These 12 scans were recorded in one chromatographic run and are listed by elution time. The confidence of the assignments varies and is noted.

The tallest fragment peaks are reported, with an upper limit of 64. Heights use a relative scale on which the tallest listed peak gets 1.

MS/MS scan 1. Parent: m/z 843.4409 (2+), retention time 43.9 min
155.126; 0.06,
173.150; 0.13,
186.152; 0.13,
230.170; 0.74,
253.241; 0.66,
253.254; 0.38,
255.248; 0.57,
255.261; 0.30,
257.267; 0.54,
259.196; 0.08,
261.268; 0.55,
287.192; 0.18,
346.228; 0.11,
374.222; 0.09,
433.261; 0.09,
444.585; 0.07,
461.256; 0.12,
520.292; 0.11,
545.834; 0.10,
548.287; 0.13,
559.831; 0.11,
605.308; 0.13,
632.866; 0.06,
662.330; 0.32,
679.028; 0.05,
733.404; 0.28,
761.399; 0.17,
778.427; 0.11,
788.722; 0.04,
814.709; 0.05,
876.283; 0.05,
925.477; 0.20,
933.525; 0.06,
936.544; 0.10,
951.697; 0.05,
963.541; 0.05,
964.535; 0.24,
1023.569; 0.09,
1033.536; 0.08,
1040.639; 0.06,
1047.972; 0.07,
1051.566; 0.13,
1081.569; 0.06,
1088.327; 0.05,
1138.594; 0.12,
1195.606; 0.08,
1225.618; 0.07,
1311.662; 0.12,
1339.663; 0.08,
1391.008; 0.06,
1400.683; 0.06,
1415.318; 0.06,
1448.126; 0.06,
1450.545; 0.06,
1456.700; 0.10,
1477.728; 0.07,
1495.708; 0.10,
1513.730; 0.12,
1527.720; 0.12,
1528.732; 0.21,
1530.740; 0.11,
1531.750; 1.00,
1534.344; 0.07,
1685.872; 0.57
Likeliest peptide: [TMT6plex]-GSSSGGVK[TMT6plex]SSGGSSS
P(correct): 99%
Close rivals: none found
Modified residues: a TMT 6/10/11-plex tag on the N-terminus and a TMT 6/10/11-plex tag on K8
Protein match: Keratin, type II cytoskeletal 1 (KRT1, P04264)
Neutral mass: 1684.867 Da
Peptide ends: one end was not made by the enzyme
Annotation: 925.477 (y8); 1081.569 (y10); 1138.594 (y11); 1225.618 (y12); 287.192 (b1); 374.222 (b2); 461.256 (b3); 548.287 (b4); 605.308 (b5); 662.330 (b6); 761.399 (b7); 559.831 (b8++); 259.196 (a1); 346.228 (a2); 433.261 (a3); 520.292 (a4); 733.404 (a7); 1685.872 (p); 230.170 (tag ion)

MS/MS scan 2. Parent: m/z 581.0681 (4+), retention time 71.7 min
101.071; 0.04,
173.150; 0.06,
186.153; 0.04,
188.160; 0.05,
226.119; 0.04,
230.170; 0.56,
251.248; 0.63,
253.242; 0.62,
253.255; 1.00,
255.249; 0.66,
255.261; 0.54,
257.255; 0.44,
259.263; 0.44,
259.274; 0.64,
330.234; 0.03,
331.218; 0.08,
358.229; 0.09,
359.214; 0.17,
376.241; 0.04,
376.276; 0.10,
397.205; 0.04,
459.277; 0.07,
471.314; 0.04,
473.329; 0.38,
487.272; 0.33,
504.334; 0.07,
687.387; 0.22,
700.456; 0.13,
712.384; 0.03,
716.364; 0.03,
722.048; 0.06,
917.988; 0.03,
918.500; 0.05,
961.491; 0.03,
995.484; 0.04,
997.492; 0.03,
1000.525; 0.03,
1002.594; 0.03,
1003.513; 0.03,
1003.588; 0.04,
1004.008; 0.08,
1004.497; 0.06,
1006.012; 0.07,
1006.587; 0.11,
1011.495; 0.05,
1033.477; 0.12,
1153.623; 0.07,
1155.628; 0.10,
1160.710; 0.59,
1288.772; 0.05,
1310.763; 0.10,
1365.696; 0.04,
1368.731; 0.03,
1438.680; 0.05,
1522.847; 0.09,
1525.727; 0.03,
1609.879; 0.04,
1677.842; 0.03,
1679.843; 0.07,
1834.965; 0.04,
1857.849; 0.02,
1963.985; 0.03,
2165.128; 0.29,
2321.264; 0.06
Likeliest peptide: [TMT6plex]-EQPQSPDAC[Carbamidomethyl]K[TMT6plex]PVQK[TMT6plex], carrying a sodium ion in place of a proton (+21.982 Da) at an undetermined site
P(correct): 40%
Close rivals: something else, probability 60%
Neutral mass: 2320.243 Da
Annotation: 376.276 (y1); 504.334 (y2); 700.456 (y4); 1288.772 (y7); 1522.847 (y9); 1609.879 (y10); 359.214 (b1); 487.272 (b2); 712.384 (b4); 1033.477 (b7); 331.218 (a1); 459.277 (a2); 2321.264 (p); 101.071 (imm(Q)); 230.170 (tag ion)

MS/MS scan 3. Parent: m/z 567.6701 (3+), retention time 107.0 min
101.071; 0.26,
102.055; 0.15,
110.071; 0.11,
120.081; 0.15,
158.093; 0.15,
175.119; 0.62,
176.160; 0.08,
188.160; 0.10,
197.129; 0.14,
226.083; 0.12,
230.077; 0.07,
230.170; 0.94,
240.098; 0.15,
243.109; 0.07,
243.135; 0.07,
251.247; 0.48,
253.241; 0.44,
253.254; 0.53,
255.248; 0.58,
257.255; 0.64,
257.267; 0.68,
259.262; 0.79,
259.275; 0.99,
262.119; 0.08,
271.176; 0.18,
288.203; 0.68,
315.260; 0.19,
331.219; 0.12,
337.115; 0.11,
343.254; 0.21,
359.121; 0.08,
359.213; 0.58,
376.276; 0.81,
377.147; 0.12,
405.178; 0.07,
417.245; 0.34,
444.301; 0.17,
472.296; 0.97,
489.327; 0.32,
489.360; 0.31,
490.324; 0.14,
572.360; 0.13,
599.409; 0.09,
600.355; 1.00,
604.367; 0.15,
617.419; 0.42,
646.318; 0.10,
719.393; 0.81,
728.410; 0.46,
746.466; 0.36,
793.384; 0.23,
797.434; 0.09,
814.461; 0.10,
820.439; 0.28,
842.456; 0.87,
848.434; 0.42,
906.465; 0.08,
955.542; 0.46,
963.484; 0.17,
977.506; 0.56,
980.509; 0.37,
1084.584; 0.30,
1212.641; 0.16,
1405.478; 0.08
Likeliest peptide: no peptide assigned
Neutral mass: 1699.988 Da

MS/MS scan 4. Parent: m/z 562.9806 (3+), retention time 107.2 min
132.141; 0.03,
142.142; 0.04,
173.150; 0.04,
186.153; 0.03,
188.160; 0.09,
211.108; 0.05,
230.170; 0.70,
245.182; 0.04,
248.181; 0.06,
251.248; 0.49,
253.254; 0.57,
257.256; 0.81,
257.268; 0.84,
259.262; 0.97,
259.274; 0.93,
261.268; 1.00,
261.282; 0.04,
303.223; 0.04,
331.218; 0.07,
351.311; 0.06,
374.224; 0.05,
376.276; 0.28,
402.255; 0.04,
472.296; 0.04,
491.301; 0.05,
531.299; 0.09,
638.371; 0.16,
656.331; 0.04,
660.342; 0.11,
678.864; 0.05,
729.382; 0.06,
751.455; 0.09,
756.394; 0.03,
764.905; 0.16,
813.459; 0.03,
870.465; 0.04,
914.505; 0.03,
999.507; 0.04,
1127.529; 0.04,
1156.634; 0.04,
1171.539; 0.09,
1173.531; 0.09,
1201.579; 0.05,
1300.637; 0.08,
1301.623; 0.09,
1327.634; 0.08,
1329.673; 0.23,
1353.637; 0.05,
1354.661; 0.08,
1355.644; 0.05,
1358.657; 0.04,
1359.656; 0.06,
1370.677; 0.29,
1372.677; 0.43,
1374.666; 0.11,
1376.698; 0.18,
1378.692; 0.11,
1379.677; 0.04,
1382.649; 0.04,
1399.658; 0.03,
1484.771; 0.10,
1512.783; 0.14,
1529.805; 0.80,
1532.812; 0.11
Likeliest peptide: unknown
Neutral mass: 1685.920 Da

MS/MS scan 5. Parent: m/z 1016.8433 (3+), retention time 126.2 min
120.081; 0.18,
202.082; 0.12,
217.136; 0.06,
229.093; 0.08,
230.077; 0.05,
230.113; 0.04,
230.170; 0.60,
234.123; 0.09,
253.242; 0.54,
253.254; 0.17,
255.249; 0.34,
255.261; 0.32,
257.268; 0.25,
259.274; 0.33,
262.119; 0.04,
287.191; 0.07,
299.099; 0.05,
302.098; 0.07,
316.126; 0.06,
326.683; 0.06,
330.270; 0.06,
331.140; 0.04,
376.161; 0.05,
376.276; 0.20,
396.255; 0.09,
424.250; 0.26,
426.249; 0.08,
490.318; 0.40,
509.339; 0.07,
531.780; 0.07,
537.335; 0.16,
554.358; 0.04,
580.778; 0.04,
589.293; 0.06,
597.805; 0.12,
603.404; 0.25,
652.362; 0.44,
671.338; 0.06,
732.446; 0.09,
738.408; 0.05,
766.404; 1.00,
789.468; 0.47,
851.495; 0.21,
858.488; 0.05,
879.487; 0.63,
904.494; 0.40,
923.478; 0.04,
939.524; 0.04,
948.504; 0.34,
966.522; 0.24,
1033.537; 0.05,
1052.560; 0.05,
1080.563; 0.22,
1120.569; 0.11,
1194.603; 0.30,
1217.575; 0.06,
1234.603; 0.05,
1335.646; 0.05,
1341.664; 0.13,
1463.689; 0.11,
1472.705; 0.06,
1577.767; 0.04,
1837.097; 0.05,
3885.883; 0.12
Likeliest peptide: [TMT6plex]-GHLDNISNNFMIGATNSEN[Deamidated]GEINK[TMT6plex]
P(correct): 99%
Close rivals: none found
Modified residues: a TMT 6/10/11-plex tag on the N-terminus, deamidation on N19 and a TMT 6/10/11-plex tag on K24
Protein match: Aconitate hydratase, mitochondrial (MGAL_10B008954, A0A8B6CGZ3)
Neutral mass: 3047.508 Da
Annotation: 376.276 (y1); 490.318 (y2); 603.404 (y3); 732.446 (y4); 789.468 (y5); 904.494 (y6); 1033.537 (y7); 1120.569 (y8); 1234.603 (y9); 1335.646 (y10); 287.191 (b1); 424.250 (b2); 537.335 (b3); 652.362 (b4); 326.683 (b4++); 766.404 (b5); 879.487 (b6); 966.522 (b7); 1080.563 (b8); 1194.603 (b9); 597.805 (b9++); 1341.664 (b10); 671.338 (b10++); 1472.705 (b11); 1217.575 (y9-NH3); 948.504 (b7-H2O); 531.780 (b8-H2O++); 589.293 (b9-NH3++); 396.255 (a2); 509.339 (a3); 738.408 (a5); 851.495 (a6); 202.082 (int SN); 229.093 (int NN); 230.077 (int DN); 230.113 (int GAT); 234.123 (int NF-CO); 262.119 (int NF); 302.098 (int EN[Deamidated]G); 316.126 (int SNN); 376.161 (int NNF); 120.081 (imm(F)); 230.170 (tag ion)

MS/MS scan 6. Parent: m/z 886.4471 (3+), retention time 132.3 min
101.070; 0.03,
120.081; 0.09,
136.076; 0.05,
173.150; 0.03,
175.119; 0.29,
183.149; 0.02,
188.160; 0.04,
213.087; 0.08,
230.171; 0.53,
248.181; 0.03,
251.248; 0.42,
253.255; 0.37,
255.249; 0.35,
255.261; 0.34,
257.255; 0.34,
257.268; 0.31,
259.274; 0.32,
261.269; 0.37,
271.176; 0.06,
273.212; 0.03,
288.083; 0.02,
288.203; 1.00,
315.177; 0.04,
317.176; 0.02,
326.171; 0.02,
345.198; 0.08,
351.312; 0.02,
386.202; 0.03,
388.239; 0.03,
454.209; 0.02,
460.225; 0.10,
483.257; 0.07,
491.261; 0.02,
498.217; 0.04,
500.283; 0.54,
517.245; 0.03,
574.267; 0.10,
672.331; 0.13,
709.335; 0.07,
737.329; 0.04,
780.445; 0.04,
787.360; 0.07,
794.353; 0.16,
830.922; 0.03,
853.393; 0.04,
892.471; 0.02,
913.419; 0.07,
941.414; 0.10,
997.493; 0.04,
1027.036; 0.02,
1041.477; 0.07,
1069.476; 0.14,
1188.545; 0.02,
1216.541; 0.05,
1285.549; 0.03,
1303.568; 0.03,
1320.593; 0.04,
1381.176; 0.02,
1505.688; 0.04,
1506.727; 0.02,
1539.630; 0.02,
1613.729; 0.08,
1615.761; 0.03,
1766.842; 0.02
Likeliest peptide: [TMT6plex]-DDGGYGFQFSK[TMT6plex]PIN[Deamidated]GDPDIR
P(correct): 90%
Close rivals: none found
Modified residues: a TMT 6/10/11-plex tag on the N-terminus, a TMT 6/10/11-plex tag on K11 and deamidation on N14
Protein match: Outer membrane protein insertion porin family (MGAL_10B019487, A0A8B6BL78)
Neutral mass: 2656.319 Da
Annotation: 175.119 (y1); 288.203 (y2); 500.283 (y4); 672.331 (y6); 787.360 (y7); 997.493 (y9); 345.198 (b1); 460.225 (b2); 517.245 (b3); 574.267 (b4); 737.329 (b5); 794.353 (b6); 941.414 (b7); 1069.476 (b8); 1216.541 (b9); 1303.568 (b10); 830.922 (b11++); 271.176 (y2-NH3); 386.202 (y3-NH3); 483.257 (y4-NH3); 709.335 (a5); 913.419 (a7); 1041.477 (a8); 1188.545 (a9); 213.087 (int DP); 288.083 (int N[Deamidated]GD); 326.171 (int PIN[Deamidated]); 498.217 (int PIN[Deamidated]GD); 101.070 (imm(Q)); 120.081 (imm(F)); 136.076 (imm(Y)); 230.171 (tag ion)

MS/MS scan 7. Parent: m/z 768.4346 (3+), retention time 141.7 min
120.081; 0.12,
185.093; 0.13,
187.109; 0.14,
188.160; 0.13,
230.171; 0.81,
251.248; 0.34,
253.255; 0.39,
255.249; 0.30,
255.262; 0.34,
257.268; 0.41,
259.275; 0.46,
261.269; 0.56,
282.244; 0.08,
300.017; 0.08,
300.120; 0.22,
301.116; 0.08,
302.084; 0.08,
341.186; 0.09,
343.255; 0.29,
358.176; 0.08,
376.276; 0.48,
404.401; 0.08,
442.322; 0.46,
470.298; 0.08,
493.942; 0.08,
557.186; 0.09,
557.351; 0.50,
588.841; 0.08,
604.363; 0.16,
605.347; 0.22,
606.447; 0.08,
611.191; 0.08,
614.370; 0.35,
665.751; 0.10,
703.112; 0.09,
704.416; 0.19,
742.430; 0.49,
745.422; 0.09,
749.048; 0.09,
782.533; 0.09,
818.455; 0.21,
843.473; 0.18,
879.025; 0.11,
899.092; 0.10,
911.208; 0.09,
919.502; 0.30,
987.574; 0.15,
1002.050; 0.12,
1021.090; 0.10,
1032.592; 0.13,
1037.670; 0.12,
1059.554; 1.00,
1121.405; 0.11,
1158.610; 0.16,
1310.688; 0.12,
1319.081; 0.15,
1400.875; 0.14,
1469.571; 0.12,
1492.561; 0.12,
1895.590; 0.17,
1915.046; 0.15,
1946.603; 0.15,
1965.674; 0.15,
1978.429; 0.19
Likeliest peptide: [TMT6plex]-IVN[Deamidated]GQTTDVILTNVNN[Deamidated]K[TMT6plex]
P(correct): 75%
Close rivals: [TMT6plex]-IVN[Deamidated]GQTTDVILTNVN[Deamidated]NK[TMT6plex], probability 20%
The site of the modification is ambiguous.
Protein match: Hemicentin (MGAL_10B047027, A0A8B6FU41)
Neutral mass: 2302.282 Da
Annotation, assuming the first: 376.276 (y1); 605.347 (y3); 704.416 (y4); 818.455 (y5); 919.502 (y6); 1032.592 (y7); 343.255 (b1); 442.322 (b2); 557.351 (b3); 614.370 (b4); 742.430 (b5); 843.473 (b6); 1059.554 (b8); 1158.610 (b9); 301.116 (int N[Deamidated]GQ); 230.171 (tag ion)

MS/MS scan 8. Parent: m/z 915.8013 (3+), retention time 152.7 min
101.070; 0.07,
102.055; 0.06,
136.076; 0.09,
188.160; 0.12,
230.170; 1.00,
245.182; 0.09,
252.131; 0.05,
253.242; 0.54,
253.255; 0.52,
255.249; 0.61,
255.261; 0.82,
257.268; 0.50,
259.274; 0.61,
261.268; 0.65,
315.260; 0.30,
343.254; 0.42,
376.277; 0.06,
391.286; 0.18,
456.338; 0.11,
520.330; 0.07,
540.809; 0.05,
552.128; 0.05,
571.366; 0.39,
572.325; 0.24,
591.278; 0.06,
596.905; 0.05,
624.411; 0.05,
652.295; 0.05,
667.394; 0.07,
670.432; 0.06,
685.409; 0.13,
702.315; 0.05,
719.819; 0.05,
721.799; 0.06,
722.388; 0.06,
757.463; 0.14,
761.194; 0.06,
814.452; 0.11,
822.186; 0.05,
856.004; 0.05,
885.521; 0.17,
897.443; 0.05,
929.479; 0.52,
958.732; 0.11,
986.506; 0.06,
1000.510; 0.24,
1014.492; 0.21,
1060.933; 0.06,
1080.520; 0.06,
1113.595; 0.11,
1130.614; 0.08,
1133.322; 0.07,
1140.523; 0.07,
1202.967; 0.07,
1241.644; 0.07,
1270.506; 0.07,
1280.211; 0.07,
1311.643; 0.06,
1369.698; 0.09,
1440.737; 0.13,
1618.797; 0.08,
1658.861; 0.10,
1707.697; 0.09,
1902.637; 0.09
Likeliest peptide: [TMT6plex]-ILDVSQFC[Carbamidomethyl]GEISNRDDFSGK[TMT6plex]
P(correct): 99%
Close rivals: none found
Modified residues: a TMT 6/10/11-plex tag on the N-terminus, carbamidomethylation on C8 and a TMT 6/10/11-plex tag on K20
Protein match: ZP domain-containing protein (MGAL_10B092355A, A0A8B6GHH0)
Neutral mass: 2744.382 Da
Peptide ends: one end was not made by the enzyme
Annotation: 376.277 (y1); 520.330 (y3); 667.394 (y4); 897.443 (y6); 343.254 (b1); 456.338 (b2); 571.366 (b3); 670.432 (b4); 757.463 (b5); 885.521 (b6); 315.260 (a1); 101.070 (imm(Q)); 102.055 (imm(E)); 230.170 (tag ion)

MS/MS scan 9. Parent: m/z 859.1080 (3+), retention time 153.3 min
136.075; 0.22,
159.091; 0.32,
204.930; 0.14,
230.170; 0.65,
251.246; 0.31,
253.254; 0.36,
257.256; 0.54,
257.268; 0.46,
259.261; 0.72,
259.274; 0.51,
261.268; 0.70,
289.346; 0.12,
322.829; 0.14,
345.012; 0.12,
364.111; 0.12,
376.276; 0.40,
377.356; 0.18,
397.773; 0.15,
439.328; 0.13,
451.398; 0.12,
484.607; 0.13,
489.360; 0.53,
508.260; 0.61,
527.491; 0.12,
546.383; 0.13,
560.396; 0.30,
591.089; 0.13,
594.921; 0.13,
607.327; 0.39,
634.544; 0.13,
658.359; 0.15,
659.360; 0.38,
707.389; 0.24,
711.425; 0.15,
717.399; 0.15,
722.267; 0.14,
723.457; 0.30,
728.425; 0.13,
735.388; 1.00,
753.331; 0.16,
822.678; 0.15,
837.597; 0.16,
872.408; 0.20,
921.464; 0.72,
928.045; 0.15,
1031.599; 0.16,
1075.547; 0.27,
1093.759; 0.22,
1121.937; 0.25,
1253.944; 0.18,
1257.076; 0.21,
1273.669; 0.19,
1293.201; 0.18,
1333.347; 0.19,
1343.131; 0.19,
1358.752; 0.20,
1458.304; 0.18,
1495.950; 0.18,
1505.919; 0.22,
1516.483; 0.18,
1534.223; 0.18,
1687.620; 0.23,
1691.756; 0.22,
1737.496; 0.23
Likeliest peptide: [TMT6plex]-YDVQWLSN[Deamidated]GQSNTEYALK[TMT6plex]
P(correct): 80%
Close rivals: [TMT6plex]-YDVQWLSNGQSN[Deamidated]TEYALK[TMT6plex], probability 5%; something else, probability 15%
Protein match: Uncharacterized protein (MGAL_10B022346, A0A8B6ETT5)
Neutral mass: 2574.302 Da
Annotation, assuming the first: 376.276 (y1); 489.360 (y2); 560.396 (y3); 723.457 (y4); 508.260 (b2); 607.327 (b3); 735.388 (b4); 921.464 (b5); 707.389 (a4); 136.075 (imm(Y)); 159.091 (imm(W)); 230.170 (tag ion)

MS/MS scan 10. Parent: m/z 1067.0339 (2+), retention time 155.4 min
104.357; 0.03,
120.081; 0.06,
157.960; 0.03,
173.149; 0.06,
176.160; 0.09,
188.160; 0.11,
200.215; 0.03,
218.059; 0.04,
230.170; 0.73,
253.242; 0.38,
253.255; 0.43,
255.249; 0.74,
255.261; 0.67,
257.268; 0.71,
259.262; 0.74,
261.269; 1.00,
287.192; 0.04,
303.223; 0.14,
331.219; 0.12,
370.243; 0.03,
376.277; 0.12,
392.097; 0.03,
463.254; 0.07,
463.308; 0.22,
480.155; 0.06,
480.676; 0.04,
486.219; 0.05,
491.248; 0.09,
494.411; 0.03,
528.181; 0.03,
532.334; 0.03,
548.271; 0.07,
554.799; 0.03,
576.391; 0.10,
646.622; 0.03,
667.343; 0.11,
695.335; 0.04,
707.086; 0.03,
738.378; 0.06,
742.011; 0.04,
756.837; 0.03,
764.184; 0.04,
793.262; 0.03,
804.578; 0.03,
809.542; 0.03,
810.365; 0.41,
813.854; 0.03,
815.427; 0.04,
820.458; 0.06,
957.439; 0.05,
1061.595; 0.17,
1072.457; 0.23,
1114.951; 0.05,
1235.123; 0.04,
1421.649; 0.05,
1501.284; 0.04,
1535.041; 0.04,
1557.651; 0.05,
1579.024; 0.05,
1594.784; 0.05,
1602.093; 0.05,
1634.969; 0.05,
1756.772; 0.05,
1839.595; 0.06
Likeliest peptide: [TMT6plex]-TC[Carbamidomethyl]GFDFN[Deamidated]GALEDISK[TMT6plex]
P(correct): 90%
Close rivals: none found
Modified residues: a TMT 6/10/11-plex tag on the N-terminus, carbamidomethylation on C2, deamidation on N7 and a TMT 6/10/11-plex tag on K15
Protein match: Aspartate aminotransferase (MGAL_10B071831, A0A8B6G9A0)
Neutral mass: 2132.053 Da
Annotation: 376.277 (y1); 463.308 (y2); 576.391 (y3); 820.458 (y5); 1061.595 (y8); 331.219 (b1); 491.248 (b2); 548.271 (b3); 695.335 (b4); 810.365 (b5); 957.439 (b6); 1072.457 (b7); 1557.651 (b12); 303.223 (a1); 463.254 (a2); 667.343 (a4); 480.155 (int C[Carbamidomethyl]GFD); 120.081 (imm(F)); 230.170 (tag ion)

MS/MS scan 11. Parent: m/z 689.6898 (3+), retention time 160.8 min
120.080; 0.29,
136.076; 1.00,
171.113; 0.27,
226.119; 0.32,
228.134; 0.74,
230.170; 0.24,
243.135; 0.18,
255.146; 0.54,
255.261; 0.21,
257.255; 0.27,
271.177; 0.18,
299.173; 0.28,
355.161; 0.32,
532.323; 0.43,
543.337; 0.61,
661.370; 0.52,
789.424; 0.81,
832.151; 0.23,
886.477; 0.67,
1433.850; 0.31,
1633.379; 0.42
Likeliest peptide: LGGALEFGYVSSPQEFIPR
P(correct): 90%
Close rivals: none found
Modified residues: none
Protein match: Vitellogenin (MGAL_10B083961, A0A8B6F3S5)
Neutral mass: 2066.048 Da
Annotation: 532.323 (y4); 661.370 (y5); 789.424 (y6); 886.477 (y7); 171.113 (b2); 228.134 (b3); 299.173 (b4); 255.146 (y2-NH3); 271.177 (a4); 226.119 (int PQ); 243.135 (int LE); 355.161 (int PQE); 120.080 (imm(F)); 136.076 (imm(Y))

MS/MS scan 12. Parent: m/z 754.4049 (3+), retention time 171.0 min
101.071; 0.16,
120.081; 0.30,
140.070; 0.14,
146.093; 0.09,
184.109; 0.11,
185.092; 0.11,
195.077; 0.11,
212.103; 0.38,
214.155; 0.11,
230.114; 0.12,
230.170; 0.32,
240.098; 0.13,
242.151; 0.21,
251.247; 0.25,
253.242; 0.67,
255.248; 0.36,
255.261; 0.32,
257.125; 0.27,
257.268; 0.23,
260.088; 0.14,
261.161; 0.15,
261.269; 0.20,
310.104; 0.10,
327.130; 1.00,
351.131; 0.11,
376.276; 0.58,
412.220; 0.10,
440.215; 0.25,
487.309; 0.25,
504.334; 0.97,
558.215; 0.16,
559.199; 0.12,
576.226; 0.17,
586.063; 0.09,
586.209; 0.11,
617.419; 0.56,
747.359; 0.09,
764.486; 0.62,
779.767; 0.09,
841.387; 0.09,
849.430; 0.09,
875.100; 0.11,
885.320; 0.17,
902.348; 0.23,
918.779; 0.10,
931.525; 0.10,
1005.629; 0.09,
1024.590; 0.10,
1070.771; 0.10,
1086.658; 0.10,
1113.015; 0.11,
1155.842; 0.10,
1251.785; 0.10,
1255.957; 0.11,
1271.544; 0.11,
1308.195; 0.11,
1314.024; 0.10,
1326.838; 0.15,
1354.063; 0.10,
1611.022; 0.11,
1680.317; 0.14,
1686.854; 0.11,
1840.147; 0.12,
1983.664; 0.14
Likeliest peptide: QTSSGDPNDLIQQLFIQK[TMT6plex]
P(correct): 90%
Close rivals: none found
Modified residues: a TMT 6/10/11-plex tag on K18
Protein match: ATP synthase-coupling factor 6, mitochondrial (MGAL_10B092373A, A0A8B6GBE6)
Neutral mass: 2260.193 Da
Annotation: 376.276 (y1); 504.334 (y2); 617.419 (y3); 764.486 (y4); 1005.629 (y6); 230.114 (b2); 576.226 (b6); 902.348 (b9); 487.309 (y2-NH3); 212.103 (b2-H2O); 558.215 (b6-H2O); 559.199 (b6-NH3); 885.320 (b9-NH3); 101.071 (a1); 260.088 (int SGD); 327.130 (int DPN); 440.215 (int PNDL); 120.081 (imm(F)); 230.170 (tag ion)

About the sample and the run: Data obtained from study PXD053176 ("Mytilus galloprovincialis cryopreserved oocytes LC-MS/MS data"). This one is from Mytilus galloprovincialis. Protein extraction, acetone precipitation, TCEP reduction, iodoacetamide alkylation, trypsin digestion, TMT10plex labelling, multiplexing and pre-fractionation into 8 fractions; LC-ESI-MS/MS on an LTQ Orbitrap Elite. Sample conditions: material: oocytes; multiplexed conditions: seawater control, DMSO 1.5 M, ethylene glycol 1.5 M, each cryoprotectant with flash freezing or monitored slow freezing; fraction: 4. Cleavage enzyme: trypsin. What were the spectra measured on? LTQ Orbitrap Elite.